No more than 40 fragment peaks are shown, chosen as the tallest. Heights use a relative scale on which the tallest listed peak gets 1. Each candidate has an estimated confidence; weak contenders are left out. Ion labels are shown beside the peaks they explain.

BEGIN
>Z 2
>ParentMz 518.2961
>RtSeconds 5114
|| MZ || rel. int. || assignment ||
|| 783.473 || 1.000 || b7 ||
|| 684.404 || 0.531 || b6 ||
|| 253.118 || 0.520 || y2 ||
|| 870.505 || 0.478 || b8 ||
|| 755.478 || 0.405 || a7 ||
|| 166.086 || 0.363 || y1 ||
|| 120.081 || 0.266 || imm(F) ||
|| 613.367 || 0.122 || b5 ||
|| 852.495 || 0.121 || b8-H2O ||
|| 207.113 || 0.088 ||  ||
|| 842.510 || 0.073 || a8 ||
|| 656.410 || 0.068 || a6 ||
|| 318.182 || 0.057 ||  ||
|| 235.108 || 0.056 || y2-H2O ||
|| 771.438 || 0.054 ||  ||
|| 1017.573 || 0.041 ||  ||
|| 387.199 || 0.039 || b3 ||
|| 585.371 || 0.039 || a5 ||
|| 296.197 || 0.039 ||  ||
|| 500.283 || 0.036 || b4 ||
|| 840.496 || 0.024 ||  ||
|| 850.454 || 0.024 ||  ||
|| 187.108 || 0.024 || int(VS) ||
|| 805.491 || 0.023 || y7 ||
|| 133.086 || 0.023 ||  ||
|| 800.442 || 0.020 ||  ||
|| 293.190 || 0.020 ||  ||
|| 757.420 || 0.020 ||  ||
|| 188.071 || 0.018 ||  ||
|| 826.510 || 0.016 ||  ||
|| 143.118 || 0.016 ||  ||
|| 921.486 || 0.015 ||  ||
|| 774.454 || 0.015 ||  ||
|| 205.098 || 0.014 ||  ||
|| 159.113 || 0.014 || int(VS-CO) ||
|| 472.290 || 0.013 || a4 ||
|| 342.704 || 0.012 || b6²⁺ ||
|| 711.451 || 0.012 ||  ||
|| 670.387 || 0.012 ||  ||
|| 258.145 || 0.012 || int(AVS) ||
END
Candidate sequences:
1) TERIIAVSF	0.99
Chemical formula: C47H78N12O14 | Intensity explained: 89% | Cleavages seen: 7 of 8 | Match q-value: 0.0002 | Observed mass: 1034.578 Da

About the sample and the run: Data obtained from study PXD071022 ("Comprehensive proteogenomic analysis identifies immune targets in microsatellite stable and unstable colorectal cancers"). Species of origin: Homo sapiens. The sample: material: primary tumor tissue (large intestine); clinical group: colorectal adenocarcinoma; extract: HLA class I peptides (W6/32 immunoprecipitation). These peptides were analyzed without prior protease digestion. The data come from Orbitrap Ascend.